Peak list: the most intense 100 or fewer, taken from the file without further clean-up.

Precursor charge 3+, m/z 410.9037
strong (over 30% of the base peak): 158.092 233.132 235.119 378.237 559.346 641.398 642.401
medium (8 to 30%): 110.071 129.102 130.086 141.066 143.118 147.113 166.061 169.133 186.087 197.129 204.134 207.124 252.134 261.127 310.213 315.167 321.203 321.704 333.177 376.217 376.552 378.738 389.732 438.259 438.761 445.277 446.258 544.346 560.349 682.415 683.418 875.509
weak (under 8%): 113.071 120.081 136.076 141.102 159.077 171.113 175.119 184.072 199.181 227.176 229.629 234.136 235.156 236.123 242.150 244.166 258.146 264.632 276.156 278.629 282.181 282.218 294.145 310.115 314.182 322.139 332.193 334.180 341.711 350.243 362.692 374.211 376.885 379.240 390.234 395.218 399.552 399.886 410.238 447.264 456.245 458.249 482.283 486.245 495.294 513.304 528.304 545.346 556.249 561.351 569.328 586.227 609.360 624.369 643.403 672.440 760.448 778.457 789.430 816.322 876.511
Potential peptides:
- NAGIPHPVLQGK	high, 99%
Modifications: none; Chemical formula: C55H91N17O15; Precursor error: +1.0 ppm; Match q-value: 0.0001; Source protein: Ornithine carbamoyltransferase (argF, A0A857DND0); Observed mass: 1229.689 Da; Order not shown by the fragments: N1-A2, G3-I4
Annotated peaks: y1 +K 147.113 | y2 +G 204.134 | y3 +Q 332.193 | y4 +L 445.277 | y5 +V 544.346 | y6 +P 641.398 | y6 2+ 321.203 | y7 +H 778.457 | y7 2+ 389.732 | y8 +P 875.509 | y8 2+ 438.259 | b2 +NA 186.087 | y1-H2O 129.102 | y1-NH3 130.086 | y3-H2O 314.182 | y3-NH3 315.167 | y6-NH3 624.369 | a2 158.092 | int. AGI 242.150 | int. PVL 310.213 | int. PVLQG 495.294 | immonium H 110.071 | y6 2+ isotope 321.704 | y7 2+ isotope 390.234 | y8 2+ isotope 438.761 | y5 isotope 545.346 | y6 isotope 642.401 | y6 2nd isotope 643.403 | y8 isotope 876.511

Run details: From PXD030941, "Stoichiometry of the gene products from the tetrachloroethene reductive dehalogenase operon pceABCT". Sample source (organism): Dehalobacter restrictus. The enzyme used for digestion was trypsin. Mass spectrometer Orbitrap Exploris 480, fragmentation HCD.